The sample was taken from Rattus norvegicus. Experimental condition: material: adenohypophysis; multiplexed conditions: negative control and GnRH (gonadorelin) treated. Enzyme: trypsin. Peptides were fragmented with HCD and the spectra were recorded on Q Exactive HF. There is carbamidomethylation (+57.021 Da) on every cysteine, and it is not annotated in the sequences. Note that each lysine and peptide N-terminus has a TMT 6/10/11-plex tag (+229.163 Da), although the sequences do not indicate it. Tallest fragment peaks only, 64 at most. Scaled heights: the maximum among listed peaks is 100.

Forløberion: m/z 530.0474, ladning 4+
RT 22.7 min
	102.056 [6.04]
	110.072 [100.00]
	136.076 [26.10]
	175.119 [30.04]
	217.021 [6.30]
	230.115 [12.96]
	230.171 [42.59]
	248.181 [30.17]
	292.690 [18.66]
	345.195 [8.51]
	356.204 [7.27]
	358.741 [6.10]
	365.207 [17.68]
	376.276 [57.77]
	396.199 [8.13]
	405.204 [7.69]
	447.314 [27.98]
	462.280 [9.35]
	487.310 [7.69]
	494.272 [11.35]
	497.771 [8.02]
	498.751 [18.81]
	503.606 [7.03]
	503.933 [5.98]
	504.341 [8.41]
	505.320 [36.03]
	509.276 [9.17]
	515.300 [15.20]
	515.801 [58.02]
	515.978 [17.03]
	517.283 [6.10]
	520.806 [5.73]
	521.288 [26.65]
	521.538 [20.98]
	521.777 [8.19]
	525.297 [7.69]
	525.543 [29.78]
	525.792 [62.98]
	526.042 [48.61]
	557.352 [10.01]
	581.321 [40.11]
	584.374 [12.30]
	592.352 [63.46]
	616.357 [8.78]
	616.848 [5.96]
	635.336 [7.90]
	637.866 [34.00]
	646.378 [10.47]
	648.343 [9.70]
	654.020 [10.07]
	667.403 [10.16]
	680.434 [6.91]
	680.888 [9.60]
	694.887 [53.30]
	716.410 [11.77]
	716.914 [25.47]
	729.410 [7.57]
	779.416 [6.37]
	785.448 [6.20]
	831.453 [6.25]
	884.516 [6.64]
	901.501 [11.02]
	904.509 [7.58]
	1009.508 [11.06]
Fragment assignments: 376.276: y1+ +K, 505.320: y2+ +E, 592.352: y3+ +S, 729.410: y4+ +H, 365.207: y4++, 358.741: b2++ +KE, 515.801: b5++ +AQD, 581.321: b6++ +M, 637.866: b7++ +L, 694.887: b8++ +N, 509.276: b9+++ +H, 487.310: y2-H2O+, 356.204: y4-H2O++, 525.543: precursor-H2O++++, 525.792: precursor-NH3++++, 102.056: Imm-E, 110.072: Imm-H, 230.171: whole tag, 526.042: precursor-NH3++++ 13C
Peptide: KEAQDMLNHSEK (99%)
Elemental formula: C82[13C]12H156N21[15N]3O28S
Theoretical neutral mass: 2116.1555 Da
Error: +2.3 ppm
Intensity explained: 56%
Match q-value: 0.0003
Protein: Rho-associated protein kinase 1 (Rock1, Q63644)
Protein positions: 653-664